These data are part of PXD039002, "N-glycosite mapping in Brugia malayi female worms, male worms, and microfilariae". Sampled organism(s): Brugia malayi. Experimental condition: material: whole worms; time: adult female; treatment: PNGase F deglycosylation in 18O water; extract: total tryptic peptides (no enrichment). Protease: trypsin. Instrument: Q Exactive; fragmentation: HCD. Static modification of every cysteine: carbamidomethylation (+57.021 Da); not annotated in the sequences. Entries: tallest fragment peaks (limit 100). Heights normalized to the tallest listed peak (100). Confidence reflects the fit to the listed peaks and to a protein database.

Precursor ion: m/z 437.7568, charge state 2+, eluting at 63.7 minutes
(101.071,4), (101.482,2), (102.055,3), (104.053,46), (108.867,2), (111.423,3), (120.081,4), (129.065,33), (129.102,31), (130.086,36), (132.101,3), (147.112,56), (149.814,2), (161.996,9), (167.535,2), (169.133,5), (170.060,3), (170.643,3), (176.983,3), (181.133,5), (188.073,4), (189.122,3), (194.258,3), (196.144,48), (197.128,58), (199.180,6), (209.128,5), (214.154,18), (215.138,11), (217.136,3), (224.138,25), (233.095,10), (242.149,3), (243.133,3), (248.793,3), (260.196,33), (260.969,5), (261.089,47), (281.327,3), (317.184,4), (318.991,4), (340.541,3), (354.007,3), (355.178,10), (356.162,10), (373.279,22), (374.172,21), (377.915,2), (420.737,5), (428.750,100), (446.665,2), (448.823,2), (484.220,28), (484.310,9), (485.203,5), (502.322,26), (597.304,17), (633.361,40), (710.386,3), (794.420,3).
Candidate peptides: {"QIMELLK": 0.99}
Mods: none
Molecular formula: C39H71N9O11S
Calculated monoisotopic mass: 873.4994 Da
Share of listed intensity explained: 72%
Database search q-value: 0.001
Neutral mass: 873.499 Da
Residues whose order the peaks leave open: Q1-I2
Interpreted peaks: 101.071 a1, 102.055 imm(E), 104.053 imm(M), 129.102 y1-18, 130.086 y1-17, 147.112 y1, 214.154 a2, 215.138 EL-28 internal, 224.138 b2-18, 233.095 ME-28 internal, 242.149 b2, 243.133 EL internal, 260.196 y2, 261.089 ME internal, 317.184 y5^2, 355.178 b3-18, 356.162 b3-17, 373.279 y3, 374.172 IME internal, 428.750 precursor-18^2, 484.220 b4-18, 484.310 y4-18, 485.203 b4-17, 502.322 y4, 597.304 b5-18, 633.361 y5, 710.386 b6-18